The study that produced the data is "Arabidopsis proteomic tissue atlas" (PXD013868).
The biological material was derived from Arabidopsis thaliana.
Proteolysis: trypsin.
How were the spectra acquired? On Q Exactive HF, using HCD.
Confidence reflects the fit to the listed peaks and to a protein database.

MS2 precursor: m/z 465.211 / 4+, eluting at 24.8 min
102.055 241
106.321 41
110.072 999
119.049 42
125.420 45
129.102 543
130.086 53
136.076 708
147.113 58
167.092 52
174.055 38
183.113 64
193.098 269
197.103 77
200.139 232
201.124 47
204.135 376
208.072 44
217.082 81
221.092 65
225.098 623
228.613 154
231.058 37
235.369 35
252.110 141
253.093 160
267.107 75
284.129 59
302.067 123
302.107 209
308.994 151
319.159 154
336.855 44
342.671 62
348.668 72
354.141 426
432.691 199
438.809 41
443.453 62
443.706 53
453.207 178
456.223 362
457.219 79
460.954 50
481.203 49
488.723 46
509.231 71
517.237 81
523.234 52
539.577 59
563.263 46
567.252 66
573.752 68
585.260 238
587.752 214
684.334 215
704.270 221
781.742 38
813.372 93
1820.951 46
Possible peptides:
* SHEVKDEGYEVEHDGK 99%
PTMs: none
Molecular formula: C78H116N22O31
Monoisotopic mass: 1856.8177 Da
Explained intensity: 77%
Bond coverage: 14 of 15
Order not fixed by the main ion series: K5-D6
Assignments: 147.11: y1, 204.14: y2, 319.16: y3, 456.22: y4, 228.61: y4^2+, 585.26: y5, 684.33: y6, 342.67: y6^2+, 813.37: y7, 488.72: y8^2+, 517.24: y9^2+, 443.45: y15^4+, 225.10: b2, 354.14: b3, 453.21: b4, 348.67: b6^2+, 523.23: b9^2+, 587.75: b10^2+, 129.10: y1-H2O, 130.09: y1-NH3, 567.25: y5-H2O, 284.13: y5-H2O^2+, 432.69: b8-H2O^2+, 197.10: a2, 460.95: p-NH3^4+, 193.10: int(GY-CO), 221.09: int(GY), 253.09: int(HD), 267.11: int(HE), 481.20: int(VEHD), 102.06: immonium E, 110.07: immonium H, 136.08: immonium Y, 443.71: y15^4+ iso1